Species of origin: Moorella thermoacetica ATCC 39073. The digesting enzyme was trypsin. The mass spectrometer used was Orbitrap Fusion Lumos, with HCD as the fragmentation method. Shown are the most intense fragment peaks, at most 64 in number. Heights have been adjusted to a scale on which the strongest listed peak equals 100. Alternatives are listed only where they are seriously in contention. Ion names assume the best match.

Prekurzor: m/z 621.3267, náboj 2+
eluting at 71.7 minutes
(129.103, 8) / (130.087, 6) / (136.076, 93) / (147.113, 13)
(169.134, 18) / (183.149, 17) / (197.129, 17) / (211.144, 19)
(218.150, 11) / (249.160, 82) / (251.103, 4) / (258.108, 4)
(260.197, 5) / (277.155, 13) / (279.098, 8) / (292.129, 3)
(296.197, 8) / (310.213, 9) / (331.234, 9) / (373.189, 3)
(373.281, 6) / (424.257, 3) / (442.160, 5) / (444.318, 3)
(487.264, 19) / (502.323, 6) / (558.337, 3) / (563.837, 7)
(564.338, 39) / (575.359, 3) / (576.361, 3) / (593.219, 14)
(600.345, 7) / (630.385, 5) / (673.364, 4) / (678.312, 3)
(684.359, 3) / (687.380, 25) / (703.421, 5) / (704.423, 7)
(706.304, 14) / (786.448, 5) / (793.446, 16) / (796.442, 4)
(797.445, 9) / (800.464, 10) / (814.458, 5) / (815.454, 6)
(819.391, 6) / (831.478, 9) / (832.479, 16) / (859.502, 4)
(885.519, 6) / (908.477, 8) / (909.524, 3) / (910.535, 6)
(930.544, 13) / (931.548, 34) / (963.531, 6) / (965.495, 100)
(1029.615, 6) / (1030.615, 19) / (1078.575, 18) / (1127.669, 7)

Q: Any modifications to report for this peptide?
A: Modifications to report: none.

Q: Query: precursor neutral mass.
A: By the relation M = (m/z − 1.00728) × 2, M is 1240.639 Da.

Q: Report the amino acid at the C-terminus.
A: Lysine (K)

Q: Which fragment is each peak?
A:
ion	m/z
y_1 +K	147.11
y_2 +L	260.20
y_3 +I	373.28
y_4 +E	502.32
y_5 +Q	630.39
y_6 +Y	793.45
y_7 +D	908.48
y_8 +G	965.50
y_9 +L	1078.58
b_2 +YL	277.16
y_1-H2O	129.10
y_1-NH3	130.09
a_2	249.16
int. DY-CO	251.10
int. QE	258.11
int. DY	279.10
int. YQ	292.13
Imm-Y	136.08

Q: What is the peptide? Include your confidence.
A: YLGDYQEILK (confidence 0.99)
Probably co-isolated: LPVVQQMILAK (2+, m/z 620.38): b_2 211.14, y_2 218.15, b_3 310.21, y_3 331.23, y_4 444.32, y_5 575.36, y_6 703.42, b_7 796.44, y_7 831.48, b_8 909.52, y_8 930.54, y_9 1029.62